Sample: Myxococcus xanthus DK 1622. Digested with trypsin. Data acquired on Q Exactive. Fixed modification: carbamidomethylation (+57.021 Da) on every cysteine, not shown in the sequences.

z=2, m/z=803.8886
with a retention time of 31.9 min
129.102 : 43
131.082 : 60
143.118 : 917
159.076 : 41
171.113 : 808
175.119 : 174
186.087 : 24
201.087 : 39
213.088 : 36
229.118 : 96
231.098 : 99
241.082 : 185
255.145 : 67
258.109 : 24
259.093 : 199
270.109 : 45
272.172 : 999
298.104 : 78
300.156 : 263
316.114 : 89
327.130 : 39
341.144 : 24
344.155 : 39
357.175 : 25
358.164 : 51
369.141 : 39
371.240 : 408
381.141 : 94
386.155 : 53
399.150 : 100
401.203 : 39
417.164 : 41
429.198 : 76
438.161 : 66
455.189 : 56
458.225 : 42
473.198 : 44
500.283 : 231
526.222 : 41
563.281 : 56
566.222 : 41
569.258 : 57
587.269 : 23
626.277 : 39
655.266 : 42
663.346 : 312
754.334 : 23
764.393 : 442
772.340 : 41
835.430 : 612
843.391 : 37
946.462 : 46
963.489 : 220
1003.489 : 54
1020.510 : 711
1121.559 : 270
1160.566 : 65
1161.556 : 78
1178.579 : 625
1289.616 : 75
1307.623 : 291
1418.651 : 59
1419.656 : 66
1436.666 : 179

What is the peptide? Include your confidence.
AVEEGTGQATYEVPR, confident

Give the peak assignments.
175.12 is y1; 272.17 is y2; 371.24 is y3; 500.28 is y4; 663.35 is y5; 764.39 is y6; 835.43 is y7; 963.49 is y8; 1020.51 is y9; 1121.56 is y10; 1178.58 is y11; 1307.62 is y12; 1436.67 is y13; 171.11 is b2; 300.16 is b3; 429.20 is b4; 587.27 is b6; 772.34 is b8; 843.39 is b9; 255.15 is y2-NH3; 946.46 is y8-NH3; 1003.49 is y9-NH3; 1160.57 is y11-H2O; 1161.56 is y11-NH3; 1289.62 is y12-H2O; 1418.65 is y13-H2O; 569.26 is b6-H2O; 626.28 is b7-H2O; 754.33 is b8-H2O; 143.12 is a2; 401.20 is a4; 131.08 is int. GT-CO; 159.08 is int. GT; 186.09 is int. GQ; 229.12 is int. VE; 231.10 is int. EE-CO; 241.08 is int. EE-H2O; 259.09 is int. EE; 298.10 is int. EEG-H2O; 316.11 is int. EEG; 344.16 is int. GTGQ; 358.16 is int. VEE; 417.16 is int. EEGT; 1419.66 is y13-H2O isotope

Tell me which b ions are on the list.
b2, b3, b4, b6, b8 and b9.